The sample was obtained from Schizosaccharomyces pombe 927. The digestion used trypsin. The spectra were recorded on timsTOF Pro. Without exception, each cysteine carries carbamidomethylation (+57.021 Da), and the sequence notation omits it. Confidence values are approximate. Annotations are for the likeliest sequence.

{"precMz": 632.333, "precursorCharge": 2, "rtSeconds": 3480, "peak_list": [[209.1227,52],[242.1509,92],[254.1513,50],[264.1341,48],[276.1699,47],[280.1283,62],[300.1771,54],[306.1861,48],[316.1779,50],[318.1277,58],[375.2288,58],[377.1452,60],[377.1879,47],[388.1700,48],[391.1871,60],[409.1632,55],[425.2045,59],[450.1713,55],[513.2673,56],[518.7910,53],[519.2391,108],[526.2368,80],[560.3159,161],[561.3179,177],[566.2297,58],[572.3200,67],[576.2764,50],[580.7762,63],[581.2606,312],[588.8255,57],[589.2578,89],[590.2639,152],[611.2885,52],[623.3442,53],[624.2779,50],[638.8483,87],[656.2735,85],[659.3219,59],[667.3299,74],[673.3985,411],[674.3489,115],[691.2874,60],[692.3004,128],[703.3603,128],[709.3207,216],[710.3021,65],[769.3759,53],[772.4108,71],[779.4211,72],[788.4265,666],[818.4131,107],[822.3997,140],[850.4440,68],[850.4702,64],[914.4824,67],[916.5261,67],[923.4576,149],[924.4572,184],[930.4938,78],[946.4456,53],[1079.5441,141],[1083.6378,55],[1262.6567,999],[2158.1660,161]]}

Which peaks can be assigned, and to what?
y5 (581.2606); y6 (709.3207); y7 (822.3997); y8 (923.4576); y10 (1079.5441); b3 (242.1509); y6-NH3 (692.3004)

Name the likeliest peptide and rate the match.
LAGVTIQTMDSK
Posterior probability: 99%

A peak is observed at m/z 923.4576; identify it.
At m/z 923.4576 the ion is y8, which denotes the last 8 residues (TIQTMDSK), charge 1+.

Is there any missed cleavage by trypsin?
No site was missed.